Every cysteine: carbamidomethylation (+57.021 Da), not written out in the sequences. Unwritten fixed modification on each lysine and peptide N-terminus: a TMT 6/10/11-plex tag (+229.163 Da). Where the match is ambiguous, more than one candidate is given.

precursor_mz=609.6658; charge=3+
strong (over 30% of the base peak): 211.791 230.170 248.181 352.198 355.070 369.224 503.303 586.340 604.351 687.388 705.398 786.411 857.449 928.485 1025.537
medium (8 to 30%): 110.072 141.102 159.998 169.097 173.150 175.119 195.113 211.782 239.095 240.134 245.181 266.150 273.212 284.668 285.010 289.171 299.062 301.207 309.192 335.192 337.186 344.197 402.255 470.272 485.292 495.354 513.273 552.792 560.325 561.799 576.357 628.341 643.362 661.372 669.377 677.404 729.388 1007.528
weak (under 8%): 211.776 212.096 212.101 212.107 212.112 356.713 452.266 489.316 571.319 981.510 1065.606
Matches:
1. ATTTTPPAAGTGTTPPR | very strong, 99%
Mods: only the fixed ones
Mass error: +1.0 ppm
Intensity explained: 64%
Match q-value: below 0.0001
Precursor neutral mass: 1825.976 Da
Stretches of unproven order: none
Peak assignments: 705.398 = b5 | 230.170 = tag ion | 604.351 = b4 | 1025.537 = y11 | 687.388 = b5-H2O | 786.411 = y8 | 352.198 = y3-NH3 | 586.340 = b4-H2O | 857.449 = y9 | 503.303 = b3 | 928.485 = y10 | 369.224 = y3 | 628.341 = y6 | 561.799 = y12 2+ | 402.255 = b2 | 677.404 = a5 | 169.097 = int(PA) | 266.150 = int(PPA) | 175.119 = y1 | 301.207 = b1 | 195.113 = int(PP) | 513.273 = y11 2+ | 576.357 = a4 | 141.102 = int(PA-CO) | 1007.528 = y11-H2O | 729.388 = y7 | 240.134 = int(PAA) | 485.292 = b3-H2O | 273.212 = a1 | 337.186 = int(PPAA) | 552.792 = y12-H2O 2+ | 470.272 = y4 | 452.266 = y4-H2O | 571.319 = y5

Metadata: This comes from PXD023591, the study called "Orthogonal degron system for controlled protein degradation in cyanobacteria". Sample origin: Synechococcus elongatus PCC 7942 = FACHB-805. Experimental condition: strain: PCC 7942; method: TMT labelling, nanoLC-MS/MS Q Exactive HF-X, HCD DDA; mixed conditions: uninduced, 2 h induced, 4 h induced degron system (3 replicates each). The protease here was trypsin.